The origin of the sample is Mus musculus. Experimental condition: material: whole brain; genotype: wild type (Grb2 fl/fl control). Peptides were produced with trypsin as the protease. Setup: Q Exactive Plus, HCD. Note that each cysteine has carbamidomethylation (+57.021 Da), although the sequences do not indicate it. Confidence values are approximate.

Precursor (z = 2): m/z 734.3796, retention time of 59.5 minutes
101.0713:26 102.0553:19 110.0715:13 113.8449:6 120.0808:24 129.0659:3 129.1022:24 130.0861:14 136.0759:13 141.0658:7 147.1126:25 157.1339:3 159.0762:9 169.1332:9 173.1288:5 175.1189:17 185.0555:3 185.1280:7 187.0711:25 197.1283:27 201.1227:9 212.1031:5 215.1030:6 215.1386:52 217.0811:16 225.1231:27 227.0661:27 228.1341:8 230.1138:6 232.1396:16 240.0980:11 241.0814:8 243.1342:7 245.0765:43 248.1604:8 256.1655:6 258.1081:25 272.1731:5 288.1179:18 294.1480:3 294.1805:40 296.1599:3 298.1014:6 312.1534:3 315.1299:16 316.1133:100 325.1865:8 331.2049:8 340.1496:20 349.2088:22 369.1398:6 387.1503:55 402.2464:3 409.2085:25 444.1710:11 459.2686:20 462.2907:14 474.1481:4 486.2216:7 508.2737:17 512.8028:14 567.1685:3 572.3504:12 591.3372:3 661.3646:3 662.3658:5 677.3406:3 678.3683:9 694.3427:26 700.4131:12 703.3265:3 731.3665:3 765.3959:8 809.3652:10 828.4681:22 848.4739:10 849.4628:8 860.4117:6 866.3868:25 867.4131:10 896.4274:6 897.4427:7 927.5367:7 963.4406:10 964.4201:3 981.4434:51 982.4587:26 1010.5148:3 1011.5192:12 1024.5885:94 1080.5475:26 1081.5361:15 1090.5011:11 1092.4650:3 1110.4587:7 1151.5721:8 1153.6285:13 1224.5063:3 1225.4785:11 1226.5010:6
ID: GEQEPVQQLGAVGR - 99%
Elemental formula: C61H102N20O22; Monoisotopic mass: 1466.7478 Da; Error: -2.1 ppm; Species: Mus musculus; Measured neutral mass: 1466.745 Da; Order taken from the database: G1-E2
Identified fragments:
1024.59  y10
387.15  int EQE
101.07  imm. Q
187.07  b2
828.47  y8
459.27  y5
102.06  imm. E
175.12  y1
315.13  b3
232.14  y2
512.80  y10(2+)
1153.63  y11
572.35  y6
700.41  y7
444.17  b4
159.08  a2
325.19  int PVQ
331.20  y3
228.13  int GAV
927.54  y9
298.10  b3-17
369.14  int EQE-18
402.25  y4